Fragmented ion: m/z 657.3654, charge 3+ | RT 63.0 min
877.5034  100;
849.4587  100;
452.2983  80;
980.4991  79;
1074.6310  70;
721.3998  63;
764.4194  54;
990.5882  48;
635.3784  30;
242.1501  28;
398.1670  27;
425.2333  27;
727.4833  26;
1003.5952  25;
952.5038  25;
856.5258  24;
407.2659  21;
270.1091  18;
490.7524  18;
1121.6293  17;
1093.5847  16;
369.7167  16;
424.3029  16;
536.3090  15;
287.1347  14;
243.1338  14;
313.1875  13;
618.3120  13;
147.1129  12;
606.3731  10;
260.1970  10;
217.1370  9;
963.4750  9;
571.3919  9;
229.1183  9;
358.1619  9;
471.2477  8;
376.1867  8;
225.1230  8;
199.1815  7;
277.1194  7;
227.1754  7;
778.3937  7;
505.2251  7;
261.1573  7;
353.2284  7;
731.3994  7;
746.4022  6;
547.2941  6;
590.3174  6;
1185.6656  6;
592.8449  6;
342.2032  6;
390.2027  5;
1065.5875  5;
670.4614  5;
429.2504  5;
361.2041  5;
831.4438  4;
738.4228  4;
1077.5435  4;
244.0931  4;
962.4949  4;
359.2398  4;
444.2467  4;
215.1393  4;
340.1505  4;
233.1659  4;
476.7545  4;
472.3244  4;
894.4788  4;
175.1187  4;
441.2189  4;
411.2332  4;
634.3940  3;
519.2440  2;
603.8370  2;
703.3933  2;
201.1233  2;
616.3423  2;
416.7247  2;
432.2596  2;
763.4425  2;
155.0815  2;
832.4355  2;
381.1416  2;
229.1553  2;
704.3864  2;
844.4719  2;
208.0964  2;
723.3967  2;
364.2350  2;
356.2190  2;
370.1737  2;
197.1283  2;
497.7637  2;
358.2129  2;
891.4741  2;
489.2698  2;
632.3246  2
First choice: RPVVPGDQMILEVEFIK
Est. probability: 99%
Bond coverage: 13 of 16; Organism: Photorhabdus laumondii; Precursor neutral mass: 1969.074 Da; Stretches of unproven order: R1-V3, P5-G6
Peak identities: y1 at 147.1129; y2 at 260.1970; y3 at 407.2659; y4 at 536.3090; y5 at 635.3784; y6 at 764.4194; y7 at 877.5034; y8 at 990.5882; y9 at 1121.6293; b3 at 353.2284; b4 at 452.2983; b6 at 606.3731; b7 at 721.3998; b7++ at 361.2041; b8 at 849.4587; b8++ at 425.2333; b9 at 980.4991; b9++ at 490.7524; b10 at 1093.5847; b10++ at 547.2941; b11++ at 603.8370; y6-H2O at 746.4022; y10-H2O++ at 616.3423; b7-H2O at 703.3933; b8-H2O at 831.4438; b8-NH3 at 832.4355; b9-H2O at 962.4949; b9-NH3 at 963.4750; a4 at 424.3029; a9 at 952.5038; a10 at 1065.5875; internal-PG at 155.0815; internal-PV at 197.1283; internal-IL-CO at 199.1815; internal-EV-CO at 201.1233; internal-LE-CO at 215.1393; internal-LE-H2O at 225.1230; internal-IL at 227.1754; internal-EV at 229.1183; internal-FI-CO at 233.1659; internal-LE at 243.1338; internal-DQ at 244.0931; internal-FI at 261.1573; internal-PGD at 270.1091; internal-EF at 277.1194; internal-EVE-H2O at 340.1505; internal-LEV at 342.2032; internal-ILE at 356.2190; internal-EVE at 358.1619; internal-MIL at 358.2129; internal-VEF at 376.1867; internal-EFI at 390.2027; internal-PGDQ at 398.1670; internal-LEVE at 471.2477; internal-VEFI at 489.2698; internal-EVEF at 505.2251; b7-H2O 13C at 704.3864

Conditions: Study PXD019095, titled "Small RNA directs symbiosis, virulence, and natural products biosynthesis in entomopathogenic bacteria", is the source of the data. Organism: Photorhabdus laumondii. The digestion used trypsin. The peptides were measured on Q Exactive.